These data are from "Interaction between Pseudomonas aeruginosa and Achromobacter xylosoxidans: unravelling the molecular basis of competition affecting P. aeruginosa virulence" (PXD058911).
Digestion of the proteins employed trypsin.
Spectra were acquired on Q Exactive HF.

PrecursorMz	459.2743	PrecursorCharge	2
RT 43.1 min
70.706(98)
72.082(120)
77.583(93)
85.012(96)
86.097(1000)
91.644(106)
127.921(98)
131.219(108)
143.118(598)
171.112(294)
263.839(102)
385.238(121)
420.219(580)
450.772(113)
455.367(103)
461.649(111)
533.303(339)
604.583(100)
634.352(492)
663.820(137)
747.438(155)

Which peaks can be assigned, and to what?
y4 (420.219) | y5 (533.303) | y6 (634.352) | y7 (747.438) | b2 (171.112) | a2 (143.118) | imm. L/I (86.097)

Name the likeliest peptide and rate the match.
{"GLLTISGTR": "very strong"}

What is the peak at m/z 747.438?
The peak at m/z 747.438 is y7: the last 7 residues (LTISGTR), charge 1+.

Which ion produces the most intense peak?
m/z 86.097 is due to imm. L/I, that is, the immonium ion of leucine or isoleucine.

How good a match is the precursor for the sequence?
Computed m/z 459.2744, giving -0.1 ppm error.

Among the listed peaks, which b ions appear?
b2.